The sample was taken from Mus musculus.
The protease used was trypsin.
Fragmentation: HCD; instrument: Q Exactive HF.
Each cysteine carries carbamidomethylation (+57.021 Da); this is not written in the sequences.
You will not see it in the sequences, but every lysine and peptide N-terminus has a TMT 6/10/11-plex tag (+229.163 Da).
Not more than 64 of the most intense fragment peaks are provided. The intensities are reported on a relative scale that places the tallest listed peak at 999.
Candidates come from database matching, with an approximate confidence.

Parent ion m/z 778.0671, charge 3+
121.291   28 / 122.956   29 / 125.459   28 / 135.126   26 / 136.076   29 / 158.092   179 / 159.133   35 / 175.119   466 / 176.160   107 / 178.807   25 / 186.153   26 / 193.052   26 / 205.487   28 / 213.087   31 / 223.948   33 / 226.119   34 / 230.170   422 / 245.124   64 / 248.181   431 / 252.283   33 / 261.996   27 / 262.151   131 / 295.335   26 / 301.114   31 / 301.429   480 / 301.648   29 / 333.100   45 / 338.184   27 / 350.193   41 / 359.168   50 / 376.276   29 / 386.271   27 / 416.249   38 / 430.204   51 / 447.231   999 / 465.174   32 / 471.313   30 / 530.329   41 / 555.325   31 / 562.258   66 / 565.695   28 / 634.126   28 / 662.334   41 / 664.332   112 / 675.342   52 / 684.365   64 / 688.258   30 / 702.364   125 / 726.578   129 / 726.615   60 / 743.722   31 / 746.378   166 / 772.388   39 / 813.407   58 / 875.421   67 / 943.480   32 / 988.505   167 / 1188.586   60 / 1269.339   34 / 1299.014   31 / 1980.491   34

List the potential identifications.
WREEQTERLEALDANSR (prob. 99%)

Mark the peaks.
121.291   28 unknown / 122.956   29 unknown / 125.459   28 unknown / 135.126   26 unknown / 136.076   29 unknown / 158.092   179 y1-NH3 / 159.133   35 unknown / 175.119   466 y1 / 176.160   107 unknown / 178.807   25 unknown / 186.153   26 unknown / 193.052   26 unknown / 205.487   28 unknown / 213.087   31 unknown / 223.948   33 unknown / 226.119   34 unknown / 230.170   422 tag ion / 245.124   64 y2-NH3 / 248.181   431 unknown / 252.283   33 unknown / 261.996   27 unknown / 262.151   131 y2 / 295.335   26 unknown / 301.114   31 int DAN / 301.429   480 unknown / 301.648   29 unknown / 333.100   45 unknown / 338.184   27 unknown / 350.193   41 unknown / 359.168   50 y3-NH3 / 376.276   29 unknown / 386.271   27 unknown / 416.249   38 b1 / 430.204   51 y4-NH3 / 447.231   999 y4 / 465.174   32 unknown / 471.313   30 unknown / 530.329   41 unknown / 555.325   31 b2-NH3 / 562.258   66 y5 / 565.695   28 unknown / 634.126   28 unknown / 662.334   41 unknown / 664.332   112 b8-NH3++ / 675.342   52 y6 / 684.365   64 b3-NH3 / 688.258   30 unknown / 702.364   125 unknown / 726.578   129 unknown / 726.615   60 unknown / 743.722   31 unknown / 746.378   166 y7 / 772.388   39 parent-NH3+++ / 813.407   58 b4-NH3 / 875.421   67 y8 / 943.480   32 b13++ / 988.505   167 y9 / 1188.586   60 b7 / 1269.339   34 unknown / 1299.014   31 unknown / 1980.491   34 unknown

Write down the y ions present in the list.
y1, y2, y4, y5, y6, y7, y8 and y9.

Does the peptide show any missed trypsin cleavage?
Number missed: 2, directly after R2 and R8.